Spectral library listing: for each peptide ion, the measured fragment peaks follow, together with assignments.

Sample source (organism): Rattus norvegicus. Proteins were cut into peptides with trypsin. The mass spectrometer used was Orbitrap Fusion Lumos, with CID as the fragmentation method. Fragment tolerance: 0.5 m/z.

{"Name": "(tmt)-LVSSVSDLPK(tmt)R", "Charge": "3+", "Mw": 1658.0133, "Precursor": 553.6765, "msms": [[230.14,3],[306.63,2],[315.12,3],[343.26,4,"b(1)"],[351.71,4],[363.00,4],[371.81,100,"y(4)²⁺ or y(8)-H2O³⁺"],[376.26,3],[404.33,3],[408.26,3],[413.81,1],[442.29,2,"b(2)"],[458.32,2],[470.48,2],[472.28,19],[473.27,22,"y(6)²⁺"],[474.23,3],[479.32,1],[507.16,2],[507.93,17],[521.49,26],[522.68,2],[526.98,1],[529.31,2],[532.52,25,"y(2)"],[533.56,2,"y(2) isotope"],[535.40,2],[536.50,1],[537.56,4],[538.92,3],[542.21,4],[543.35,21],[544.54,7],[547.13,2],[547.73,28,"p-H2O³⁺"],[569.35,2],[571.58,3],[574.40,7],[579.63,2],[584.89,18],[586.11,2],[593.83,9],[594.48,3],[609.46,3,"y(9)²⁺"],[612.37,4],[616.25,3],[629.25,2],[645.34,5],[658.99,6,"y(10)²⁺"],[659.82,2],[702.25,4],[703.13,1],[715.50,6,"b(5)"],[716.39,6],[742.36,2],[742.99,4,"b(10)²⁺"],[750.81,9],[751.56,19],[752.63,10],[763.46,2],[815.35,3],[917.47,35,"b(7)"],[918.57,8,"b(7) isotope"],[947.53,2]]}
Match confidence: confident, 99%

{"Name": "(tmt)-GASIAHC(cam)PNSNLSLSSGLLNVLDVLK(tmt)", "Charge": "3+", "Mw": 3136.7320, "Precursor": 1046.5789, "msms": [[376.29,25,"y(1)"],[489.35,20,"y(2)"],[588.48,13,"y(3)"],[629.31,12,"b(5)"],[669.87,19,"b(11)²⁺"],[703.43,31,"y(4)"],[726.32,24,"b(12)²⁺"],[760.86,16,"b(13)-H2O²⁺"],[761.59,11],[766.41,17,"b(6)"],[769.80,11,"b(13)²⁺"],[800.39,11,"y(13)²⁺"],[816.54,49,"y(5)"],[817.49,27,"y(5) isotope"],[826.42,16,"b(14)²⁺"],[861.00,22,"b(15)-H2O²⁺ or y(22)³⁺"],[869.89,12,"b(15)²⁺"],[895.42,10],[904.51,22,"b(16)-H2O²⁺"],[915.66,19,"y(6)"],[926.42,19,"b(7)"],[933.07,32,"b(17)-H2O²⁺"],[941.86,20,"b(17)²⁺"],[963.53,10],[984.63,25],[989.39,15],[990.32,15],[992.57,15],[998.57,81,"b(18)²⁺"],[1001.65,13],[1022.61,18],[1024.86,17],[1026.32,14],[1029.67,49,"y(7)"],[1030.63,13,"y(7) isotope"],[1032.43,17],[1033.57,12],[1034.68,27],[1103.41,16],[1106.70,11,"y(19)²⁺"],[1107.65,10],[1108.65,11],[1112.27,41,"b(20)²⁺"],[1118.56,18],[1142.72,39,"y(8)"],[1143.65,12,"y(8) isotope"],[1147.45,11],[1152.94,15],[1161.54,96,"b(21)²⁺"],[1162.21,28],[1170.03,16],[1191.33,14],[1206.06,11],[1218.25,60,"b(22)²⁺"],[1221.67,11],[1254.99,12],[1275.83,40,"b(23)²⁺"],[1312.94,22,"y(10)"],[1313.88,11,"y(10) isotope"],[1316.73,11],[1325.29,59,"b(24)²⁺"],[1381.92,100,"b(25)²⁺"],[1399.84,20,"y(11)"],[1486.92,26,"y(12)"]]}
Match confidence: confident, 99%

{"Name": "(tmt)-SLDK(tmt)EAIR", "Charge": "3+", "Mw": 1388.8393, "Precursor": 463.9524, "msms": [[158.12,2],[175.15,11,"y(1)"],[176.16,2],[230.19,5],[271.11,2],[317.26,2,"b(1)"],[359.17,17,"y(3)"],[360.26,2,"y(3) isotope"],[372.85,7],[376.16,3],[387.22,3],[393.21,18],[420.11,2],[423.23,46,"y(5)²⁺"],[423.85,11],[428.43,3],[430.34,4,"b(2)"],[431.55,2],[436.23,19],[437.38,2],[442.96,4],[444.02,2],[447.39,4],[448.34,3],[450.06,3],[451.65,9,"b(4)²⁺"],[454.12,4],[455.08,3],[457.24,2],[458.05,17,"p-H2O³⁺"],[472.47,3],[480.81,2],[487.42,2],[497.96,3],[502.46,6],[507.66,2],[515.68,3],[516.29,40,"b(5)²⁺"],[516.92,9],[531.42,3],[537.25,3,"y(7)²⁺"],[537.88,7],[545.22,28,"b(3)"],[546.24,5,"b(3) isotope"],[551.18,3],[551.94,60,"b(6)²⁺"],[555.39,6],[560.80,2],[566.09,4],[580.81,10],[581.57,3],[586.42,2],[594.47,14],[599.29,2],[607.76,12],[608.54,58,"b(7)²⁺"],[616.55,100],[617.49,22],[618.48,14],[630.46,5],[631.32,3],[671.37,2],[687.44,3],[768.52,2]]}
Match confidence: confident, 99%